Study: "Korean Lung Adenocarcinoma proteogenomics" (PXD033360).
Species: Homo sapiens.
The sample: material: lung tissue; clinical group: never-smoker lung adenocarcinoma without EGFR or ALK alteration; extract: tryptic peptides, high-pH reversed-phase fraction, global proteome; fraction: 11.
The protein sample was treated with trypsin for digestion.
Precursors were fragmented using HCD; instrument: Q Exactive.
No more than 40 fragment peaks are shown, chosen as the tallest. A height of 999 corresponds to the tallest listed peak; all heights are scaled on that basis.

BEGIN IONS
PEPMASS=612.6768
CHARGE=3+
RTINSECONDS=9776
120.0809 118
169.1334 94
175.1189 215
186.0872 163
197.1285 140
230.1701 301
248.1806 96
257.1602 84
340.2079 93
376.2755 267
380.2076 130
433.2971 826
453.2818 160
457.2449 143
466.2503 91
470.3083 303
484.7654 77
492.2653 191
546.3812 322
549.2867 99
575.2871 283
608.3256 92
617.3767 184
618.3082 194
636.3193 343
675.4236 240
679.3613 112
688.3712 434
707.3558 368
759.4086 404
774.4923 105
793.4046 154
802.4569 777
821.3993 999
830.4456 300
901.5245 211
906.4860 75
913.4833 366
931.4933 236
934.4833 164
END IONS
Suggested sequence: (+229.16)-DTELAATMVELGK(+229.16) (prob. 0.99)
Formula: C74[13C]8H140N16[15N]2O26S; Precursor mass error: -1.6 ppm; Protein's organism: Homo sapiens; Measured neutral mass: 1835.009 Da; Order not fixed by the main ion series: D1-E3
Fragment assignments:
* 230.1701 = whole tag
* 376.2755 = y1
* 433.2971 = y2
* 546.3812 = y3
* 575.2871 = b3
* 675.4236 = y4
* 688.3712 = b4
* 759.4086 = b5
* 774.4923 = y5
* 830.4456 = b6
* 913.4833 = b7-H2O
* 931.4933 = b7